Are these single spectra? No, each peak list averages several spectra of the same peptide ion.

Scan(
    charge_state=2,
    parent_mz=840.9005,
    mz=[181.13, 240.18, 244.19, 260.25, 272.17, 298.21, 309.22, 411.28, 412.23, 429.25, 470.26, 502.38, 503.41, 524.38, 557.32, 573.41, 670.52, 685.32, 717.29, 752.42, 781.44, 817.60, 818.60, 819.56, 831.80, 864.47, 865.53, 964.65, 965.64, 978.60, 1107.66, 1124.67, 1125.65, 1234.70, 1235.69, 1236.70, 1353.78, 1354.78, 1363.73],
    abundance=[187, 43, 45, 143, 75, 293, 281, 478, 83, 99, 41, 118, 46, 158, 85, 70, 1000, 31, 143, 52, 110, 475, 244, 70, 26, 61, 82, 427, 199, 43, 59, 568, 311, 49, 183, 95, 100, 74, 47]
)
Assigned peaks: 260.25 y2+; 502.38 y4+; 573.41 y5+; 670.52 y6+; 817.60 y7+; 964.65 y8+; 1124.67 y9+; 1353.78 y11+; 429.25 b4+; 557.32 b5+; 717.29 b6+; 864.47 b7+; 1107.66 y9-NH3+; 1234.70 y10-H2O+; 1235.69 y10-NH3+; 411.28 b4-H2O+; 412.23 b4-H2O+ iso1; 503.41 y4+ iso1; 818.60 y7+ iso1; 965.64 y8+ iso1; 1125.65 y9+ iso1; 1236.70 y10-NH3+ iso1; 1354.78 y11+ iso1
Sequence: DDPTQC[Carbamidomethyl]FFPAELIK
Confidence in the match: 99%
Mods: carbamidomethylation on C6 | Chemical formula: C76H113N17O24S | Calculated mass: 1679.7865 Da | Stretches of unproven order: D1-P3, E11-L12, I13-K14

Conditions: Origin (species): Zea mays. Fragmentation used: HCD. Fragments were measured at unit resolution, so match them within 0.5 m/z.